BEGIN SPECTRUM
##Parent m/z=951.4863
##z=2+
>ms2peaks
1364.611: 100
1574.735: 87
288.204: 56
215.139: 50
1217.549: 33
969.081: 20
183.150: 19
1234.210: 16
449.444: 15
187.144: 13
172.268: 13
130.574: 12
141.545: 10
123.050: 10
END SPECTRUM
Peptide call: TLLPLFDTGSGSFYDLR
Posterior probability: 0.90
Alternatives: -
Precursor mass error: +0.5 ppm; Precursor neutral mass: 1900.958 Da
Fragment matches: y2 +LR = 288.204, y11 = 1217.549, y12 +F = 1364.611, y14 +PL = 1574.735, b2 +TL = 215.139, a2 = 187.144

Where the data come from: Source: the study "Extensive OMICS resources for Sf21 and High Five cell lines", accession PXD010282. Organisms in this study: Spodoptera frugiperda and Trichoplusia ni. Sample conditions: strain: High Five; material: cells; extract: tryptic peptides, high pH reversed-phase prefractionated; method: MaxQuant Andromeda peak list, HCD FTMS. Digested with trypsin. The peak lists were processed by MaxQuant, which moves fragments of known charge to their 1+ m/z.